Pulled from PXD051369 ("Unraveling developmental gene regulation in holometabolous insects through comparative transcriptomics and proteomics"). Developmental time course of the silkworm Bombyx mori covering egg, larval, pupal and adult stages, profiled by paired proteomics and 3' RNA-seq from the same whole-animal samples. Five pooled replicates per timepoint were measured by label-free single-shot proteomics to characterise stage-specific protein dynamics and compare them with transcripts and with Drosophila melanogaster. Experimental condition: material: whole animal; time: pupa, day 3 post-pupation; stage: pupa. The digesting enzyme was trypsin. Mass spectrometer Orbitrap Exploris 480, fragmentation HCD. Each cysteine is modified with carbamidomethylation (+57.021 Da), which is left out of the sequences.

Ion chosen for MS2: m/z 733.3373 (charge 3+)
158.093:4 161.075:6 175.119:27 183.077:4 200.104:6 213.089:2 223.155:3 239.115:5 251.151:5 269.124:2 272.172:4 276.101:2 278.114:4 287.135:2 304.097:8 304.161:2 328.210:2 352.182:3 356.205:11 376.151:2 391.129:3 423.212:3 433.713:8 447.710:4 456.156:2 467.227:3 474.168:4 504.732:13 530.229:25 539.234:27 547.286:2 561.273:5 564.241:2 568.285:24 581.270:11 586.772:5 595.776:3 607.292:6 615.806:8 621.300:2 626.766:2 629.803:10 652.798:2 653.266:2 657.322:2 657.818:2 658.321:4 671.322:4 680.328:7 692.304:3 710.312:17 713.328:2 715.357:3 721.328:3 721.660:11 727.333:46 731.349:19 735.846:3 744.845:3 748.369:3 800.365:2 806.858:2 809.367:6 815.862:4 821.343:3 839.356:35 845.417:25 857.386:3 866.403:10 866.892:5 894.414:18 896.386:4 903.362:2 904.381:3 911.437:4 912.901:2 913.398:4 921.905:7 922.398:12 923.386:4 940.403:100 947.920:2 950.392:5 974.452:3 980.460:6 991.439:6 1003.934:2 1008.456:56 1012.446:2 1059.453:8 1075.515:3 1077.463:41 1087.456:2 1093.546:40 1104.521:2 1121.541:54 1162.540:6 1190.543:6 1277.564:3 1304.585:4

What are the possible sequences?
AQRPDYYNLHTEENYER, high, 99%

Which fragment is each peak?
y7 (940.40) | b8 (1008.46) | b9 (1121.54) | p-H2O³⁺ (727.33) | y8 (1077.46) | a9 (1093.55) | y6 (839.36) | y1 (175.12) | y8²⁺ (539.23) | y8-H2O²⁺ (530.23) | b5 (568.29) | b6 (731.35) | b7 (894.41) | y5 (710.31) | b8²⁺ (504.73) | y7-H2O (922.40) | b3 (356.21) | y4 (581.27) | b10²⁺ (629.80) | y8-H2O (1059.45) | b11²⁺ (680.33) | y14²⁺ (921.91) | y9 (1190.54) | b2 (200.10) | b13²⁺ (809.37) | a8 (980.46) | b8-NH3 (991.44) | y9-H2O²⁺ (586.77) | b9²⁺ (561.27) | int. HT (239.12) | int. LH (251.15) | y12²⁺ (815.86) | y10 (1304.59) | b7²⁺ (447.71) | y1-NH3 (158.09) | int. YN (278.11) | b2-NH3 (183.08) | y14-NH3²⁺ (913.40) | b11-H2O²⁺ (671.32) | b12²⁺ (744.85) | b14-H2O²⁺ (857.39) | y6-H2O (821.34) | y9²⁺ (595.78) | y3 (467.23) | b12-H2O²⁺ (735.85) | int. LH-CO (223.16) | y5-H2O (692.30) | y14-H2O²⁺ (912.90) | int. PD (213.09) | y12-H2O²⁺ (806.86) | y10²⁺ (652.80) | b15²⁺ (947.92) | b16²⁺ (1012.45) | b9-NH3 (1104.52) | y4-NH3 (564.24) | b16-NH3²⁺ (1003.93) | b13-H2O²⁺ (800.37) | y2 (304.16) | int. PDY (376.15) | a3 (328.21) | y2-NH3 (287.14)

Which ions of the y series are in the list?
y1, y2, y3, y4, y5, y6, y7, y8, y9, y10, y12 and y14.

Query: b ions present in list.
b2, b3, b5, b6, b7, b8, b9, b10, b11, b12, b13, b15 and b16.

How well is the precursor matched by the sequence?
The m/z calculates to 733.3348, so the error is +3.5 ppm.